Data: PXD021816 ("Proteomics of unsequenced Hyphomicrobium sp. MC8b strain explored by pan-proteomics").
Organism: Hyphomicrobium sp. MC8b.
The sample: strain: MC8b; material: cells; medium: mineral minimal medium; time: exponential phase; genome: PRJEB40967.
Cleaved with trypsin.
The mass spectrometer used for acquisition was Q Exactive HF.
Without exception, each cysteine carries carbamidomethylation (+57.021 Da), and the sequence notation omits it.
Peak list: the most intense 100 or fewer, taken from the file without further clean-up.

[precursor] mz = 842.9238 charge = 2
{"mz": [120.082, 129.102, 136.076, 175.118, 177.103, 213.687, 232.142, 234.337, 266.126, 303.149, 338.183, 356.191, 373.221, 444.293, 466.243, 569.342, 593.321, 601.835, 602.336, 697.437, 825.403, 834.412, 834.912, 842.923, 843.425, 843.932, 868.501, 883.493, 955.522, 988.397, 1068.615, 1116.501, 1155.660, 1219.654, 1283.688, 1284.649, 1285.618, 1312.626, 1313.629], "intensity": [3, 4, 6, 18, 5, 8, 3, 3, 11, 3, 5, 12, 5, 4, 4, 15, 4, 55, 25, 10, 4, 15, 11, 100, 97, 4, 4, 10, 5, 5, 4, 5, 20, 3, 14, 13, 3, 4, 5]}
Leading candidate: GFYDYRGEKPVPTR (0.90)
PTMs: none | Precursor error: -2.3 ppm | Share of listed intensity explained: 78% | Bond coverage: 6 of 13
Interpreted peaks: 120.082 imm(F), 136.076 imm(Y), 175.118 y1, 177.103 a2, 356.191 y3-NH3, 373.221 y3, 569.342 y5, 593.321 y10-NH3++, 601.835 y10++, 602.336 y10++ isotope, 697.437 y6, 834.412 p-NH3++, 834.912 p-NH3++ isotope, 842.923 p++, 843.425 p++ isotope, 843.932 p++ 2nd isotope, 883.493 y8, 988.397 b8, 1116.501 b9, 1312.626 b11, 1313.629 b11 isotope